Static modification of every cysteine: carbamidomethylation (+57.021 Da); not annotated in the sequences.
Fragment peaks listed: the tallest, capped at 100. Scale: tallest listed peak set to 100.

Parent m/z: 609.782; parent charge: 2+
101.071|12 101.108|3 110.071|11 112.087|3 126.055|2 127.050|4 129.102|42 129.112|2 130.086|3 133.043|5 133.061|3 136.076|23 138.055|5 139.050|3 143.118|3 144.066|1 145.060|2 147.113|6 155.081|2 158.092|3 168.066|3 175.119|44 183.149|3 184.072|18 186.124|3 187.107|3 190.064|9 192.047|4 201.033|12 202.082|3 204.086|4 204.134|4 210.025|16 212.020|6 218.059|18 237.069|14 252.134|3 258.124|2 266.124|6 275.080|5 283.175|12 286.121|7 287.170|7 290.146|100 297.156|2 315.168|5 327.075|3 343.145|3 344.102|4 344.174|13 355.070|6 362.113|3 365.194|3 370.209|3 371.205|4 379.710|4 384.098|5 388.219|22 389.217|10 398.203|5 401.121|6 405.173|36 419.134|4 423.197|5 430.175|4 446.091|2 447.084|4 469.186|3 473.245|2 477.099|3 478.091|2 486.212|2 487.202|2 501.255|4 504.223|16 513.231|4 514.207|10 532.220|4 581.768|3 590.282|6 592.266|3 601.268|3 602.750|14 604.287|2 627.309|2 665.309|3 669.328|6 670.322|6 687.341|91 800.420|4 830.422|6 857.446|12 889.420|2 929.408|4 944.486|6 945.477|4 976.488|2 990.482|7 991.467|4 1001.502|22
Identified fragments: 175.119 = y1 +R; 290.146 = y2 +D; 405.173 = y3 +N(deam); 687.341 = y6 +PGK; 344.174 = y6++; 800.420 = y7 +L; 857.446 = y8 +G; 944.486 = y9 +S; 1001.502 = y10 +G; 501.255 = y10++; 218.059 = b2 +GC; 275.080 = b3 +G; 362.113 = b4 +S; 419.134 = b5 +G; 532.220 = b6 +L; 929.408 = b10; 158.092 = y1-NH3; 669.328 = y6-H2O; 344.102 = b4-H2O; 401.121 = b5-H2O; 514.207 = b6-H2O; 190.064 = a2; 504.223 = a6; 601.268 = parent-NH3++; 127.050 = internal-GS-H2O; 145.060 = internal-GS; 155.081 = internal-PG; 184.072 = internal-GSG-H2O; 186.124 = internal-GK; 202.082 = internal-GSG; 283.175 = internal-PGK; 315.168 = internal-GSGL; 398.203 = internal-PGKN(deam); 513.231 = internal-PGKN(deam)D; 101.108 = Imm-K; 112.087 = Imm-R-NH3; 129.112 = Imm-R; 133.043 = Imm-C(cam)
Proposed sequence: GCGSGLPGKN(deam)DR
Estimated confidence: 0.99
Bond coverage: 8 of 11
Protein: Ly6/PLAUR domain-containing protein 3 (LYPD3, O95274)
Protein positions: 81-92

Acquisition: Biological source: Homo sapiens. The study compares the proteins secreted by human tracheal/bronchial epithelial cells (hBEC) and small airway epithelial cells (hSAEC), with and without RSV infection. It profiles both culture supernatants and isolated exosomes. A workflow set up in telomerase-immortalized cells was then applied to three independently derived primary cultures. The enzyme used for digestion was trypsin. Fragmented by HCD.